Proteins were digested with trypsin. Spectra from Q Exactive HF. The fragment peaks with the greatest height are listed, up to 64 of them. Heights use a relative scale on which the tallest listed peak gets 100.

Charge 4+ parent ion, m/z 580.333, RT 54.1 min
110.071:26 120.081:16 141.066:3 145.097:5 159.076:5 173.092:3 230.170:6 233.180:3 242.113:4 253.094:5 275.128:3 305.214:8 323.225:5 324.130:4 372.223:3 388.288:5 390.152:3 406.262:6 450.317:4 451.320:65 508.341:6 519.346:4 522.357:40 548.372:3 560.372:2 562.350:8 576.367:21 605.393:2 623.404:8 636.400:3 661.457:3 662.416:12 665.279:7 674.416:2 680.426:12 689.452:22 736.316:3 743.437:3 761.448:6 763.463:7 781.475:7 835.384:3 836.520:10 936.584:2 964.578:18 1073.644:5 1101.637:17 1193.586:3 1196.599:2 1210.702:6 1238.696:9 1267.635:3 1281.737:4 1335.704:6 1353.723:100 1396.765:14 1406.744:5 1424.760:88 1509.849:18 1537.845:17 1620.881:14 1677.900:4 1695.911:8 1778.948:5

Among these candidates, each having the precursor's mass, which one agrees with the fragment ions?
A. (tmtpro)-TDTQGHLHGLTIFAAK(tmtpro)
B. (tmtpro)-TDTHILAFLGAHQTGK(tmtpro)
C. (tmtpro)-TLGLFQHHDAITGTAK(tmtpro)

Candidate C, (tmtpro)-TLGLFQHHDAITGTAK(tmtpro).

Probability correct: 99%
Explained peaks: imm. H at 110.071 | imm. F at 120.081 | TG-H2O internal at 141.066 | TA-CO internal at 145.097 | TG internal at 159.076 | TA internal at 173.092 | HD internal at 253.094 | intact tag at 305.214 | HDA internal at 324.130 | HHD internal at 390.152 | b1 at 406.262 | y1 at 451.320 | b2 at 519.346 | y2 at 522.357 | a3 at 548.372 | b3 at 576.367 | y3-H2O at 605.393 | y3 at 623.404 | a4 at 661.457 | y4-H2O at 662.416 | y4 at 680.426 | b4 at 689.452 | y5-H2O at 763.463 | y5 at 781.475 | b5 at 836.520 | a6 at 936.584 | b6 at 964.578 | a7 at 1073.644 | b7 at 1101.637 | a8 at 1210.702 | b8 at 1238.696 | b9-H2O at 1335.704 | b9 at 1353.723 | a10 at 1396.765 | b10-H2O at 1406.744 | b10 at 1424.760 | a11 at 1509.849 | b11 at 1537.845 | b12-H2O at 1620.881 | b13-H2O at 1677.900 | b13 at 1695.911 | b14-H2O at 1778.948